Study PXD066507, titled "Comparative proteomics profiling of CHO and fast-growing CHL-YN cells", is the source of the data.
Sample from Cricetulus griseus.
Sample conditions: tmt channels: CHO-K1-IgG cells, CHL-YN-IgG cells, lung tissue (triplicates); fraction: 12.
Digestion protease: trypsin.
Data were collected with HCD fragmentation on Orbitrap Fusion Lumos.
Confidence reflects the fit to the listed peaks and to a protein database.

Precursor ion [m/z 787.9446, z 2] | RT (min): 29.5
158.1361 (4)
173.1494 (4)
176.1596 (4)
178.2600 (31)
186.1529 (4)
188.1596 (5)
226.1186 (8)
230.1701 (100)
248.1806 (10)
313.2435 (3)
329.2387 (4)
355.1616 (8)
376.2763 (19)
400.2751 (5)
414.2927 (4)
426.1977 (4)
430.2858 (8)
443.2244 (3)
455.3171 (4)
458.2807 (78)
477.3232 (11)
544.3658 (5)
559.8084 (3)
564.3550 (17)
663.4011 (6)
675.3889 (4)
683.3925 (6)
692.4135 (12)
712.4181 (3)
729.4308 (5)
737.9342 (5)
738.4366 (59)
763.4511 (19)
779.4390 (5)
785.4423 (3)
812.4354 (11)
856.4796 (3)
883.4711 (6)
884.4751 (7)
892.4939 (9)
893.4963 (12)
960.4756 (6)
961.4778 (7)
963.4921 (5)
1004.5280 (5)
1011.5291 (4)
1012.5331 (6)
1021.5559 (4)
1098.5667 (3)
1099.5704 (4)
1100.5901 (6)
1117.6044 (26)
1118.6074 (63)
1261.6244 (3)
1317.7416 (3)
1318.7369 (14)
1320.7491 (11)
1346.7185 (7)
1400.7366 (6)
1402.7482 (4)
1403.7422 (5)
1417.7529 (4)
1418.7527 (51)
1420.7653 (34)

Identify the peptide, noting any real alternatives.
[TMT6plex]-K[Succinyl]PQEAQSTK[TMT6plex] (probable)

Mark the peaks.
376.2763: y1 | 477.3232: y2 | 564.3550: y3 | 692.4135: y4 | 763.4511: y5 | 892.4939: y6 | 1117.6044: y8 | 458.2807: b1 | 683.3925: b3 | 812.4354: b4 | 883.4711: b5 | 1011.5291: b6 | 1098.5667: b7 | 675.3889: y4-NH3 | 430.2858: a1 | 355.1616: int PQE | 426.1977: int PQEA | 230.1701: tag ion

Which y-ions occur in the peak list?
y1, y2, y3, y4, y5, y6 and y8.

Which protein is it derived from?
Complement C3 (C3, A0A8C2LJN1), residues 1379 to 1387 (shared; other genes: 1).

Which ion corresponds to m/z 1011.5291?
m/z: 1011.5291 | Ion: b6 | Description: the first 6 residues (KPQEAQ), charge 1+